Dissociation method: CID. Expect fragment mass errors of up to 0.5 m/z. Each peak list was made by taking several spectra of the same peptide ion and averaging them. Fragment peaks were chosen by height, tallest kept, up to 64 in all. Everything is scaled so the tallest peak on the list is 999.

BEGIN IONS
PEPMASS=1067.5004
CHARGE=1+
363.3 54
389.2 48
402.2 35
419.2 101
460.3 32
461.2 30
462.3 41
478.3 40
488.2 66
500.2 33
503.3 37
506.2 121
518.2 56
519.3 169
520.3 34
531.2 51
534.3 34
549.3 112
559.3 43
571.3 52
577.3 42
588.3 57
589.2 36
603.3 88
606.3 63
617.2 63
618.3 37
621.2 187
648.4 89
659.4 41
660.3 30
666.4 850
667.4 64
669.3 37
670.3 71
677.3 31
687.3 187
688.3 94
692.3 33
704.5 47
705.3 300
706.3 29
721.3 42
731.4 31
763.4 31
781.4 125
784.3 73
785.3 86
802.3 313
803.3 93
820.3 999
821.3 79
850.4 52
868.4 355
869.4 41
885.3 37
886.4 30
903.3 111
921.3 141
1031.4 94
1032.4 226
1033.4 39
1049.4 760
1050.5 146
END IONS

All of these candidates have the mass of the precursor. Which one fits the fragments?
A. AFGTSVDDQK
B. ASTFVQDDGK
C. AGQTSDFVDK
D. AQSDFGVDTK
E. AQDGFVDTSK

Candidate D.

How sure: very strong
Explained peaks:
820.3  b8+
666.4  y6+
1049.4  parent-H2O+
868.4  y8+
802.3  b8-H2O+
705.3  b7+
687.3  b7-H2O+
519.3  y5+
921.3  b9+
781.4  y7+
549.3  b5+
903.3  b9-H2O+
688.3  b7-H2O+ 13C
803.3  b8-H2O+ 13C
648.4  y6-H2O+
821.3  b8+ 13C
667.4  y6+ 13C
869.4  y8+ 13C
520.3  y5+ 13C
706.3  b7+ 13C